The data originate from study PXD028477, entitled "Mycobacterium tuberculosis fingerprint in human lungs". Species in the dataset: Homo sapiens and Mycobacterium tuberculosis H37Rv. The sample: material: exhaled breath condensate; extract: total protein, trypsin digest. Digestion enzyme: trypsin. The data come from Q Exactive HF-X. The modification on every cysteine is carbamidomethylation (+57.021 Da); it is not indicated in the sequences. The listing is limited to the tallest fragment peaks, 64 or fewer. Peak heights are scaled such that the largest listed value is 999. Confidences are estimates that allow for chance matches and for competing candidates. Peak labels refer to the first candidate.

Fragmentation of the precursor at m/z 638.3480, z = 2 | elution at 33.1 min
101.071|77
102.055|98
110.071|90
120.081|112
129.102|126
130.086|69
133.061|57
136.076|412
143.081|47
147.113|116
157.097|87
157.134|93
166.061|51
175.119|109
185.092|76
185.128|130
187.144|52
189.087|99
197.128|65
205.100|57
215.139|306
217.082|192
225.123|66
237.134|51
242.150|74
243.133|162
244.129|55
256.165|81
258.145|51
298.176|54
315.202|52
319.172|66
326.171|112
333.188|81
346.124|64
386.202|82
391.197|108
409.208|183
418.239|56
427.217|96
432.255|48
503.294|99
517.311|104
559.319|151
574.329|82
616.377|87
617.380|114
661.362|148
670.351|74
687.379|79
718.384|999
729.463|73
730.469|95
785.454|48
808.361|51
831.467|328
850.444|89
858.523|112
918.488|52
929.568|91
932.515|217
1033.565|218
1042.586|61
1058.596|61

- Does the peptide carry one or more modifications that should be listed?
  No modification to report.

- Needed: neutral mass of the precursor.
  Evaluating 2 × (m/z − 1.00728) gives 1274.681 Da.

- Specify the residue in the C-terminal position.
  R, arginine.

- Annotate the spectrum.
  102.055 → a1+
129.102 → int. VG-CO
143.081 → int. AA
157.097 → int. VG
175.119 → y1+
215.139 → a2+
225.123 → b2-H2O+
242.150 → int. AAV
243.133 → b2+
258.145 → int. LGS
326.171 → b3-H2O+
333.188 → y3+
427.217 → b4-H2O+
432.255 → y4+
503.294 → y5+
574.329 → y6+
661.362 → y7+
718.384 → y8+
831.467 → y9+
932.515 → y10+
1033.565 → y11+

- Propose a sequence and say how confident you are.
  {"ELTTLGSAAVGTR": "firm"}
Probable co-eluting peptide: SEEAQLVVVGSR, 2+, precursor 637.34. Ions: b2+ 217.082, y3+ 319.172, b3+ 346.124, y4+ 418.239, y5+ 517.311, y6+ 616.377, y7+ 729.463